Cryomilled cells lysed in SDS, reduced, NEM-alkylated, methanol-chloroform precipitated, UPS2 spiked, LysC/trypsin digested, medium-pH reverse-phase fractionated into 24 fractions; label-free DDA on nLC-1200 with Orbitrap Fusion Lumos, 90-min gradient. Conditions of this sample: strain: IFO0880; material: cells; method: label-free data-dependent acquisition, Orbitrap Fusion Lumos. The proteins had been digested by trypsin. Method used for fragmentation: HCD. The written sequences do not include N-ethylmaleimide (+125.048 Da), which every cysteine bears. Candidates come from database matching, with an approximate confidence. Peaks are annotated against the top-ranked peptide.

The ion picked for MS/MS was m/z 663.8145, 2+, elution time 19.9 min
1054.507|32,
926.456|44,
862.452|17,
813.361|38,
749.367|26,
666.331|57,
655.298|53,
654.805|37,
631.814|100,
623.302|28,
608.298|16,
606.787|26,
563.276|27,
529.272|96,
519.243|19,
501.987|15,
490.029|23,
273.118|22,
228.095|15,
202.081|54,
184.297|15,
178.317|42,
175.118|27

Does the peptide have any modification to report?
Yes (oxidation on M6).

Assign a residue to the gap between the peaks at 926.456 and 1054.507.
The gap is 128.051, which matches glutamine (Q), residue mass 128.059.

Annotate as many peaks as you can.
ion	m/z
y1	175.118
y4	529.272
y5	666.331
y6	813.361
y7	926.456
y8	1054.507
y9 2+	563.276
y10 2+	606.787
b2	202.081
b3	273.118
y6-CH4SO	749.367
y7-CH4SO	862.452
y8-NH3 2+	519.243
p-CH4SO 2+	631.814
p-H2O 2+	654.805
p-NH3 2+	655.298

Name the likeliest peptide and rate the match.
NSAQLM[+15.9949]HPQER [99%]

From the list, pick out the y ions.
y1, y4, y5, y6, y7, y8, y9 and y10.